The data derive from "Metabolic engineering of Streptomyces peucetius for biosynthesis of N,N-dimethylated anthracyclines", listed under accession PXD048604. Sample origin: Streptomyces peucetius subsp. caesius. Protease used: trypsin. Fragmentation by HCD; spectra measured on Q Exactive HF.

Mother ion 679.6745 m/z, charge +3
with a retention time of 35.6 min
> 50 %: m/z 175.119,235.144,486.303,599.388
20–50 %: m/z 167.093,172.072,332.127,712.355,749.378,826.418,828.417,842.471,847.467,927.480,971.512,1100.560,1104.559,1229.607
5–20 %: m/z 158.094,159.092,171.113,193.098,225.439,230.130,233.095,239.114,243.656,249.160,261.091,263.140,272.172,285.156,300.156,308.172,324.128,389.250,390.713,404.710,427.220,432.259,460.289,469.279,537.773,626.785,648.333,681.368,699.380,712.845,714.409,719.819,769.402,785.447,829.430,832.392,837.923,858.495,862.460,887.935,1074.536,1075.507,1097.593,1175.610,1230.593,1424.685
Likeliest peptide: VYTHLH(cam)EEEGADLPTIR
Chance of being right: 0.75
Other contenders: VYTH(cam)LHEEEGADLPTIR [0.15]
Same sequence; the site is what is uncertain.
Source protein: YbjN domain-containing protein (OGH68_19580, A0ABY6I9Q7) | Species: Streptomyces peucetius | Precursor neutral mass: 2036.002 Da
What each peak is, assuming the first: 158.094 -> y1-NH3; 175.119 -> y1; 235.144 -> a2; 239.114 -> TH internal; 243.656 -> y4²⁺; 263.140 -> b2; 300.156 -> ADL internal; 308.172 -> LH(cam) internal; 324.128 -> H(cam)E internal; 389.250 -> y3; 404.710 -> b6²⁺; 427.220 -> DLPT internal; 469.279 -> y4-NH3; 486.303 -> y4; 599.388 -> y5; 626.785 -> b10²⁺; 712.355 -> y12²⁺; 714.409 -> y6; 719.819 -> b12²⁺; 785.447 -> y7; 828.417 -> y14-H2O²⁺; 842.471 -> y8; 887.935 -> y15²⁺; 971.512 -> y9; 1100.560 -> y10; 1229.607 -> y11